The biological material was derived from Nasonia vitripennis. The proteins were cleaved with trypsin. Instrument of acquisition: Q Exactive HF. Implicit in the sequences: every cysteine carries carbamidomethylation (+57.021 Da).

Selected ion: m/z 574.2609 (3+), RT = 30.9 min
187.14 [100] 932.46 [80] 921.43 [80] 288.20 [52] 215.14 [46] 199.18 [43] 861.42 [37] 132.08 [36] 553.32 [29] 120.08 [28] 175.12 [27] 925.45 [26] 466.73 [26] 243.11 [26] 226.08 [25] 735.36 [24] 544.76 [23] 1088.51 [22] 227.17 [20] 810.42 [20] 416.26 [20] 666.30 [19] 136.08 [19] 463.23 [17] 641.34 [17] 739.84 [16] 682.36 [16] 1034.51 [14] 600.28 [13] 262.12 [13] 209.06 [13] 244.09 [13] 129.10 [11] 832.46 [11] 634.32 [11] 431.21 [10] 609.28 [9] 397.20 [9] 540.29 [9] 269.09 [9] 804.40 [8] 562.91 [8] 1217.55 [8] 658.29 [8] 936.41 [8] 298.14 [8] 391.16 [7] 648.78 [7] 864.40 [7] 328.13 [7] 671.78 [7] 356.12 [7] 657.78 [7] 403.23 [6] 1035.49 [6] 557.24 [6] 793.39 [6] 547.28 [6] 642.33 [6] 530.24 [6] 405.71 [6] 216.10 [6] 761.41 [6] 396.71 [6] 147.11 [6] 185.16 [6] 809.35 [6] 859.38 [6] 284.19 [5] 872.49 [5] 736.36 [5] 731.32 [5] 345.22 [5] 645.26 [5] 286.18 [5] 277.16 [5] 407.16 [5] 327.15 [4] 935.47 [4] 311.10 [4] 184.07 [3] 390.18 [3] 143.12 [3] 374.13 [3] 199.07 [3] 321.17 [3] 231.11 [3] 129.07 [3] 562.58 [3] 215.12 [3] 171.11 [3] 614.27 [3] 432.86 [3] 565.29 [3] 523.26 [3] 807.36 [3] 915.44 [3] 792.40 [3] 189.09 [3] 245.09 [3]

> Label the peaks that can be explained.
120.08 imm F, 136.08 imm Y, 175.12 y1, 215.12 a2, 226.08 b2-NH3, 243.11 b2, 277.16 y4(2+), 288.20 y2, 390.18 b3, 391.16 FNE internal, 396.71 y6-H2O(2+), 397.20 y6-NH3(2+), 405.71 y6(2+), 407.16 NEY internal, 416.26 y3, 463.23 y7(2+), 544.76 y8(2+), 553.32 y4, 600.28 y9-H2O(2+), 609.28 y9(2+), 657.78 y10-NH3(2+), 658.29 y10-NH3(2+) 13C, 666.30 y10(2+), 682.36 y5, 731.32 y11-NH3(2+), 739.84 y11(2+), 792.40 y6-H2O, 793.39 y6-NH3, 810.42 y6, 925.45 y7, 1088.51 y8, 1217.55 y9

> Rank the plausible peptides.
NQFNEYDQEHQIR
Probability correct: 99%
Looks chimeric with: TLAGYTHDLR, charge 2, m/z 573.80; its peaks: 215.14 b2, 286.18 b3, 403.23 y3, 540.29 y4, 641.34 y5, 804.40 y6, 861.42 y7, 932.46 y8